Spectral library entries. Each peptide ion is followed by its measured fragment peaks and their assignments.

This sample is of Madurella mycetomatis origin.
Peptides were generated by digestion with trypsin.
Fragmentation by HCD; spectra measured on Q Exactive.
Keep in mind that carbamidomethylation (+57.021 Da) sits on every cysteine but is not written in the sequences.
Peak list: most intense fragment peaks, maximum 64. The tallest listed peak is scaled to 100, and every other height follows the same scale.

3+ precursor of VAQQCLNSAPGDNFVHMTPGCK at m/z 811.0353
143.118   17 a2
146.091   7
147.113   7 y1
171.113   15 b2
175.118   8
176.650   7
183.076   6
200.103   10
201.087   9
202.082   17
213.089   9
213.159   8
228.133   11
240.097   18
244.129   8
246.125   12
257.125   20
270.107   18 int. PGD
272.070   16
274.123   15
274.186   9
283.784   8
289.097   11
297.156   10
299.171   16 b3
300.499   10
302.049   10
307.142   26 y2
308.116   10
315.112   14 int. PGC
364.166   18 y3
384.153   14 int. PGDN
385.152   10
388.163   13 int. CLN
389.148   11
400.124   23
461.216   100 y4
463.211   10
483.470   11
503.223   11
514.194   11
562.264   28 y5
599.313   16
630.285   15 int. PGDNFV
693.307   22 y6
721.823   10 y13-NH3++
730.323   52 y13++
767.341   37
830.366   56 y7
898.389   25
914.909   12
929.422   14 y8
931.426   11
938.146   11
956.467   15
999.430   26
1078.462   13
1190.554   12 y10
1294.249   12
1459.639   27 y13
1460.656   37
1865.486   12
2024.705   13
Confidence in the match: 0.99